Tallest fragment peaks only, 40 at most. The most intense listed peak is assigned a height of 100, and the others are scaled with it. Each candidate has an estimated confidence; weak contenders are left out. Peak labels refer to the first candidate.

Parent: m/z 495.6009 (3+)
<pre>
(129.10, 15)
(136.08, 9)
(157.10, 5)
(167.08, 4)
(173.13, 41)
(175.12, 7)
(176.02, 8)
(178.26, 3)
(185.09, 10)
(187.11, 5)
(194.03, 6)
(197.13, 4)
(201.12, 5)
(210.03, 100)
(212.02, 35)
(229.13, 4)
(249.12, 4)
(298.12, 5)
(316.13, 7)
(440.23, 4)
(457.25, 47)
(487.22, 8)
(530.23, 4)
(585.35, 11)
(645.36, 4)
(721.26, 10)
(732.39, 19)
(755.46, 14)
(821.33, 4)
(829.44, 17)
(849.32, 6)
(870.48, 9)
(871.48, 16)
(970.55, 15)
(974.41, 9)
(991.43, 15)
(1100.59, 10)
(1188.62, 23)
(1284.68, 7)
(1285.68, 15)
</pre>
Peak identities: 175.12 [y1]; 457.25 [y4]; 229.13 [y4++]; 585.35 [y5]; 755.46 [y7]; 870.48 [y8]; 1100.59 [y10]; 1284.68 [y12]; 201.12 [b2]; 440.23 [y4-NH3]; 173.13 [a2]; 298.12 [PSM-H2O internal]; 316.13 [PSM internal]; 530.23 [PSMVD internal]
Putative peptide: SIPSMVDGLKPGQR (confidence 0.99)
Modified residues: none
Monoisotopic mass: 1483.7817 Da
Explained intensity: 32%
Protein: DNA topoisomerase 2-alpha (Top2a, Q01320)
Protein positions: 713-726
Protein's organism: Mus musculus
Residues whose order the peaks leave open: S1-I2, P3-S4, M5-V6, G8-L9, P11-Q13

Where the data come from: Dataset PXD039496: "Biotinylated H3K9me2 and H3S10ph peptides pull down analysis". In terms of species, the sample is from Mus musculus. Mouse spermatogonial stem cells were differentiated in vitro for 48 h by co-culture with testicular somatic cells, and lysates were used for pull-down with biotinylated histone H3 peptides. Unmodified H3, H3K9me2 and H3S10ph peptide baits (three replicates each) were compared to identify modification-specific binding proteins. Sample details: strain: EGFP-SSC cell line; material: spermatogonial stem cell lysate; treatment: H3S10ph peptide bait; time: 48 h differentiation co-culture; extract: biotin-streptavidin peptide pull-down, on-bead digest. Enzymatic digestion was performed using trypsin. Analysis was carried out on Orbitrap Fusion Lumos. Multiply charged fragments may be listed at their singly charged m/z, since the data were charge-deconvoluted.